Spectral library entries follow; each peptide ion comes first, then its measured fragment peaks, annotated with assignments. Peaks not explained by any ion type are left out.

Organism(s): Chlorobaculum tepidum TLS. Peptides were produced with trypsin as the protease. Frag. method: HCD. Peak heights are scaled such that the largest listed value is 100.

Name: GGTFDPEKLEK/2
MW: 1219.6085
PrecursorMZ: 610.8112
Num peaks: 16
188.103 9 a(3)
198.087 11 b(3)-H2O
216.098 26 b(3)
258.144 10 y(2)-H2O
276.155 12 y(2)
372.221 7 y(6)^2
389.242 14 y(3)
460.183 12 b(5)-H2O
517.336 15 y(4)
725.423 7 y(6)-H2O
743.430 100 y(6)
840.454 7 y(7)-H2O
858.459 30 y(7)
945.462 7 b(9)
1005.525 9 y(8)
1074.519 7 b(10)
Posterior probability: 0.99

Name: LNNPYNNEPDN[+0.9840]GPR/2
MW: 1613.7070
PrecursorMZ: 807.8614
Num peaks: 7
228.134 27 b(2)
329.193 100 y(3)
656.297 43 y(6)
785.342 42 y(7)
899.384 45 y(8)
1176.489 37 y(10)
1273.547 76 y(11)
Posterior probability: 0.98

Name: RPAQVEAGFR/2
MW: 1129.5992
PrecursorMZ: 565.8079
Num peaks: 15
237.134 7 b(2)-NH3
305.161 8 y(2)-NH3
433.217 7 y(4)-NH3
450.246 30 y(4)
453.258 10 b(4)
556.800 33 prec-H2O^2
557.295 100 prec-NH3^2
653.375 11 a(6)
681.369 23 b(6)
809.427 22 b(8)
877.452 14 y(8)
928.499 18 a(9)
956.494 15 b(9)
957.484 11 y(9)-NH3
974.503 63 y(9)
Posterior probability: 0.99

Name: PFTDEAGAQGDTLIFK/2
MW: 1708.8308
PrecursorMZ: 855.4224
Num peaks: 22
217.133 100 a(2)
245.128 47 b(2)
257.125 10 internal GAQ
294.181 33 y(2)
346.176 27 b(3)
364.152 11 internal FTD
407.265 19 y(3)
461.203 24 b(4)
520.351 15 y(4)
572.238 11 b(5)-H2O
590.249 15 b(5)
621.397 33 y(5)
789.338 12 b(8)
793.450 11 y(7)
904.476 9 y(8)-NH3
921.510 12 y(8)
1049.563 38 y(10)
1120.594 25 y(11)
1172.494 12 b(12)-H2O
1249.633 11 y(12)
1364.685 10 y(13)
1465.719 24 y(14)
Posterior probability: 0.99